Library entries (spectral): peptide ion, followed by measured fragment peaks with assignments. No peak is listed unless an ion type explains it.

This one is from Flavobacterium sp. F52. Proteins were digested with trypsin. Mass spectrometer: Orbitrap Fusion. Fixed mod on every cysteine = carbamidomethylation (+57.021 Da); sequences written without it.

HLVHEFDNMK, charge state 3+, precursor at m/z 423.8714
223.155 (0.10) <a2>, 230.078 (0.08) <internal DN>, 237.131 (0.06) <internal VH>
251.150 (0.24) <b2>, 267.107 (0.11) <internal HE>, 278.156 (0.21) <y2>
308.664 (0.15) <b5++>, 332.210 (0.81) <b3-H2O>, 350.218 (1.00) <b3>
375.174 (0.20) <y3-NH3>, 377.147 (0.23) <internal FDN>, 382.194 (0.19) <b6++>
396.164 (0.08) <internal HEF-H2O>, 414.175 (0.12) <internal HEF>, 430.709 (0.18) <b7-H2O++>
439.710 (0.82) <b7++>, 459.281 (0.28) <a4>, 460.706 (0.11) <y7++>
487.275 (0.40) <b4>, 488.217 (0.06) <b8-NH3++>, 496.730 (0.22) <b8++>
506.185 (0.07) <internal EFDN>, 507.222 (0.25) <y4>, 529.199 (0.41) <internal HEFD>
616.315 (0.52) <b5>, 637.255 (0.16) <y5-NH3>, 654.292 (0.44) <y5>
763.385 (0.11) <b6>, 765.324 (0.11) <y6-H2O>, 783.327 (0.21) <y6>
878.409 (0.23) <b7>, 920.392 (0.08) <y7>, 992.447 (0.06) <b8>
993.449 (0.07) <b8 isotope>
Posterior probability: 99%